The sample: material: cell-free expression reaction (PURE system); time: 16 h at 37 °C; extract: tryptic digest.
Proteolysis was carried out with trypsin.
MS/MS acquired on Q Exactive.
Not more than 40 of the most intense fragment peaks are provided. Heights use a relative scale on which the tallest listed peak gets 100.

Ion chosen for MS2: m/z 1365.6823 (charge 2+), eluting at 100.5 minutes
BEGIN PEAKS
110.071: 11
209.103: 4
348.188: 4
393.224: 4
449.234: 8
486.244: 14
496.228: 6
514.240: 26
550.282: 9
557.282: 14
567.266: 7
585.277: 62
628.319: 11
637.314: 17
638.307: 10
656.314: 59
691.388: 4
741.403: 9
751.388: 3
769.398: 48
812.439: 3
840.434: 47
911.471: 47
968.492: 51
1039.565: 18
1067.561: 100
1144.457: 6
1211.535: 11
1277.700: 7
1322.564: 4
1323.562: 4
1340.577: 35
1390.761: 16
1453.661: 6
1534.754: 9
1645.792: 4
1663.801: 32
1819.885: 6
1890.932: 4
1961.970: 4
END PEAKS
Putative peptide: TGAFHAAIAAGVPIIPVC[Glutathione]VSTTSNK [very likely, 85%]
Mods: glutathionylation on C18 | Molecular formula: C118H192N32O38S2 | Intensity explained: 95% | Bonds covered: 15 of 24 | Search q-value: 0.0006 | Observed mass: 2729.350 Da | Stretches of unproven order: T1-H5, P13-I14, P16-V17, C18-V19, S23-K25
Ion assignments:
110.071: Imm-H
209.103: int HA
348.188: y3
393.224: int HAAI
449.234: y4
486.244: a5
496.228: b5-H2O
514.240: b5
550.282: y5
557.282: a6
567.266: b6-H2O
585.277: b6
628.319: a7
637.314: y6
638.307: b7-H2O
656.314: b7
741.403: a8
751.388: b8-H2O
769.398: b8
812.439: a9
840.434: b9
911.471: b10
968.492: b11
1039.565: a12
1067.561: b12
1144.457: y8
1277.700: b14
1322.564: y10-H2O
1323.562: y10-NH3
1340.577: y10
1453.661: y11
1645.792: y13-H2O
1663.801: y13
1819.885: y15
1890.932: y16
1961.970: y17